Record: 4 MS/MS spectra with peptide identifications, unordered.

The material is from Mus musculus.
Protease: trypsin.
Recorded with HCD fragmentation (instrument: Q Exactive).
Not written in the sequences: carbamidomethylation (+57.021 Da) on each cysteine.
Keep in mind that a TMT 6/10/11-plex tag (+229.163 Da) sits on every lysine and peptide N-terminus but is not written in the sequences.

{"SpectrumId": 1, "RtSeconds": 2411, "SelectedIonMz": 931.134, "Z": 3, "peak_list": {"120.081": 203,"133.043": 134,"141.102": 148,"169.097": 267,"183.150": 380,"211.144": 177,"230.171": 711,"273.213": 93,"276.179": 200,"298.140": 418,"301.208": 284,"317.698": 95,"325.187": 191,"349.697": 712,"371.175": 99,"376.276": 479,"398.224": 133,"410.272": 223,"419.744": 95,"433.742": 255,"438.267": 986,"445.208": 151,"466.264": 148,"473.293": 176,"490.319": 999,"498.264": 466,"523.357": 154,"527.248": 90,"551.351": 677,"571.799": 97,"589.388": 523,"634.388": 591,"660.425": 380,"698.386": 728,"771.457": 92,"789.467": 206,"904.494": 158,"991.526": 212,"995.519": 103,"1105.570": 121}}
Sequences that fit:
1) AHIM[+15.9949]PAEFSSCPLNSDEAVNK: almost certain
Peak annotations: immonium F 120.081 | immonium C(cam) 133.043 | int(PA-CO) 141.102 | int(PA) 169.097 | int(PL-CO) 183.150 | int(PL) 211.144 | cleaved tag 230.171 | a1 273.213 | b3^2+ 276.179 | int(PAE) 298.140 | b1 301.208 | int(PLN) 325.187 | b4^2+ 349.697 | int(CPL) 371.175 | y1 376.276 | b5^2+ 398.224 | a2 410.272 | b6^2+ 433.742 | b2 438.267 | int(PAEF) 445.208 | y2-NH3 473.293 | y2 490.319 | b7^2+ 498.264 | a3 523.357 | int(PLNSD) 527.248 | b3 551.351 | b8^2+ 571.799 | y3 589.388 | b4-CH4SO 634.388 | y4 660.425 | b4 698.386 | y5-H2O 771.457 | y5 789.467 | y6 904.494 | y7 991.526 | b7 995.519 | y8 1105.570

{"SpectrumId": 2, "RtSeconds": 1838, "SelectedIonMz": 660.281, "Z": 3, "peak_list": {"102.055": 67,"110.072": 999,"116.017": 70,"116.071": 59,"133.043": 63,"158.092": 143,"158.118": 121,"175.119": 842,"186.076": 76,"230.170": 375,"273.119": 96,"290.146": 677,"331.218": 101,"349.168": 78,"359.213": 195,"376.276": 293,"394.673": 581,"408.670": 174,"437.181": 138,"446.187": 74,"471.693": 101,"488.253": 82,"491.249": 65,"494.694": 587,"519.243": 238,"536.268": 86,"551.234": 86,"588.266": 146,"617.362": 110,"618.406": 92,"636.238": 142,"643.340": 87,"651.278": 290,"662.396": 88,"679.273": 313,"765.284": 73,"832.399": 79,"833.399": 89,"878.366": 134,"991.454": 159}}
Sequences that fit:
1) ECCHGDLLECADDR: almost certain
Peak annotations: immonium E 102.055 | immonium H 110.072 | immonium C(cam) 133.043 | y1-NH3 158.092 | y1 175.119 | cleaved tag 230.170 | y2-NH3 273.119 | y2 290.146 | a1 331.218 | b1 359.213 | b4^2+ 408.670 | b5^2+ 437.181 | a2 491.249 | b6^2+ 494.694 | b2 519.243 | b7^2+ 551.234 | y5 636.238 | a3 651.278 | b3 679.273 | y6 765.284 | y7 878.366 | y8 991.454

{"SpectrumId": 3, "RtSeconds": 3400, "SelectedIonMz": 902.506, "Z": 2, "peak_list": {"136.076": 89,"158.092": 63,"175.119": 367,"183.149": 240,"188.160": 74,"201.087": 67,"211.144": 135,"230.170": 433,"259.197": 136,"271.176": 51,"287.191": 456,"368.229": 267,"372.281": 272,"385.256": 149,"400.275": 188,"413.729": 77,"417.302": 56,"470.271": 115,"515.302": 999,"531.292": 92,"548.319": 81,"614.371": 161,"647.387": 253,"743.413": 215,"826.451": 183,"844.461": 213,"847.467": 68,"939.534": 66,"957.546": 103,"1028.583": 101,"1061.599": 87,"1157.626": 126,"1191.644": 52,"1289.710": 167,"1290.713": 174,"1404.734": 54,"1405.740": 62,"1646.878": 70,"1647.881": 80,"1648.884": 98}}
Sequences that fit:
1) GIDVETIAEVYPIR: almost certain
Peak annotations: immonium Y 136.076 | y1-NH3 158.092 | y1 175.119 | int(PI-CO) 183.149 | int(AE) 201.087 | int(PI) 211.144 | cleaved tag 230.170 | a1 259.197 | y2-NH3 271.176 | b1 287.191 | y3-NH3 368.229 | a2 372.281 | y3 385.256 | b2 400.275 | b3 515.302 | y4-NH3 531.292 | y4 548.319 | b4 614.371 | y5 647.387 | b5 743.413 | b6-H2O 826.451 | b6 844.461 | y7 847.467 | b7-H2O 939.534 | b7 957.546 | b8 1028.583 | y9 1061.599 | b9 1157.626 | y11 1289.710 | y11 M+1 1290.713 | y12 1404.734 | y12 M+1 1405.740

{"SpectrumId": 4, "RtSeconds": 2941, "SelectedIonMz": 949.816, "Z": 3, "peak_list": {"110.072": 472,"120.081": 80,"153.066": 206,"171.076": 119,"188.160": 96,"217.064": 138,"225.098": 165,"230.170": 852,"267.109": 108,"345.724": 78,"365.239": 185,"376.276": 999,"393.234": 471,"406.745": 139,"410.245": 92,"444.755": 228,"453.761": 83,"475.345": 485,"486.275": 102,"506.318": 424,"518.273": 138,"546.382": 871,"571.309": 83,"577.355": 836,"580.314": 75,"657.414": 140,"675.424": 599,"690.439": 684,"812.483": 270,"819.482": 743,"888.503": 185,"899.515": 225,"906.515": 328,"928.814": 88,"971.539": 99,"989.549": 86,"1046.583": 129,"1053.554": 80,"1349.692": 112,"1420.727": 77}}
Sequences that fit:
1) YLALESM[+15.9949]CTLASSEFSHEAVK: almost certain
Peak annotations: immonium H 110.072 | immonium F 120.081 | int(SH) 225.098 | cleaved tag 230.170 | int(HE) 267.109 | a1 365.239 | y1 376.276 | b1 393.234 | y5^2+ 406.745 | y2 475.345 | b2 506.318 | y3 546.382 | b3 577.355 | y4-H2O 657.414 | y4 675.424 | b4 690.439 | y5 812.483 | b5 819.482 | b6-H2O 888.503 | y6 899.515 | b6 906.515 | b7-CH4SO 989.549 | y7 1046.583 | b7 1053.554 | y10 1349.692 | y11 1420.727